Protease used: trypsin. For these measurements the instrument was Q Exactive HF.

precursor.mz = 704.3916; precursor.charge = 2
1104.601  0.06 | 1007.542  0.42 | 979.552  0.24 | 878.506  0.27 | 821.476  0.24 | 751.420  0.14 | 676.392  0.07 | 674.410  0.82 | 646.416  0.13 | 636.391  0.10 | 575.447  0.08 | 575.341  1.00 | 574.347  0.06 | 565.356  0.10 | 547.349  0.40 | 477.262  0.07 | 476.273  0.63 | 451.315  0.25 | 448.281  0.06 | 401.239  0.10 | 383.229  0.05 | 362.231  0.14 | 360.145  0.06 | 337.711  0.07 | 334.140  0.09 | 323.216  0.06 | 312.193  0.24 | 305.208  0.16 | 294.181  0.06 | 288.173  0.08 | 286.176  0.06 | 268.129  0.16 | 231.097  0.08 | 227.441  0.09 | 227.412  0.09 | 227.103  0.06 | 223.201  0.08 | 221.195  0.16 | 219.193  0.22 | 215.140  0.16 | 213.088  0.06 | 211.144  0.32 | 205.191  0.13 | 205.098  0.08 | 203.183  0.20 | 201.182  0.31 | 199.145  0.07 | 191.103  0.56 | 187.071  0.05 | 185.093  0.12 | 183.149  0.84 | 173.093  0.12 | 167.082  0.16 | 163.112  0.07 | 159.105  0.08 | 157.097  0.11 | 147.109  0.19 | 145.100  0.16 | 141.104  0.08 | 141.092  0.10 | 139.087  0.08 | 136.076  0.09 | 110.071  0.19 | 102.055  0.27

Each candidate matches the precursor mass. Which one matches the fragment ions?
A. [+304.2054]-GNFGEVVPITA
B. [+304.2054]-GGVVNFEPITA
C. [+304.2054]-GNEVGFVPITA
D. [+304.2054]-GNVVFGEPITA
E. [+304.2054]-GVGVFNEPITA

D, [+304.2054]-GNVVFGEPITA. How many b and y ions does each candidate match? 6 for A, 6 for B, 6 for C, 10 for D and 6 for E.

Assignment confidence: 0.99
Interpreted peaks: b3 = 575.34, int PI-CO = 183.15, b4 = 674.41, b2 = 476.27, y2 = 191.10, b7 = 1007.54, a3 = 547.35, int PI = 211.14, imm(E) = 102.06, b6 = 878.51, b5 = 821.48, a7 = 979.55, int IT = 215.14, b1 = 362.23, a4 = 646.42, y2-H2O = 173.09, y4 = 401.24, int FGE = 334.14, int FG = 205.10, b8 = 1104.60, int EP = 227.10, a2 = 448.28, y3-H2O = 286.18, y4-H2O = 383.23, int GE = 187.07